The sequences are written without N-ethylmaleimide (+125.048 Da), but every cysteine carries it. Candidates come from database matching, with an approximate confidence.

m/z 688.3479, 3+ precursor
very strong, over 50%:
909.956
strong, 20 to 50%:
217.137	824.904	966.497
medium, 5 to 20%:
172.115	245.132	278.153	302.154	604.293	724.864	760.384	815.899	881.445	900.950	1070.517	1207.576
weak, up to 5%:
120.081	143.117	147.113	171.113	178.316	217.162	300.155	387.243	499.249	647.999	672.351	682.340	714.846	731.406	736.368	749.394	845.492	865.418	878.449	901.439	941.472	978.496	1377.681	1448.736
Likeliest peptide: MLGLEAAGIHETTFNSIMK, probability 99%
Modifications: none
Elemental formula: C90H147N23O28S2
Matched intensity: 88%
From protein: Actin (ACT1, Q9UVF3)
Protein's organism: Yarrowia lipolytica
Neutral mass: 2062.022 Da
Cleavage: one end was not made by the enzyme
Order taken from the database: G8-I9, T12-F14, N15-I17
Annotation:
- y1, 147.113
- y2, 278.153
- y8, 941.472
- y9, 1070.517
- y10, 1207.576
- y10++, 604.293
- y12, 1377.681
- y13++, 724.864
- y14++, 760.384
- y15++, 824.904
- y16++, 881.445
- y17++, 909.956
- y18++, 966.497
- b2, 245.132
- b3, 302.154
- b14++, 736.368
- y15-H2O++, 815.899
- y17-H2O++, 900.950
- y17-NH3++, 901.439
- a2, 217.137
- precursor-H2O+++, 682.340
- LG-CO internal, 143.117
- LG internal, 171.113
- GLE internal, 300.155
- imm F, 120.081

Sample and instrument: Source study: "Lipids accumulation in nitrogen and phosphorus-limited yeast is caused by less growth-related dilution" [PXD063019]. The study covers Yarrowia lipolytica and Rhodotorula toruloides. Experimental condition: strain: IFO0880; material: cells; method: label-free data-dependent acquisition, Orbitrap Fusion Lumos. Cleavage enzyme: trypsin. Note that fragmentation was by HCD.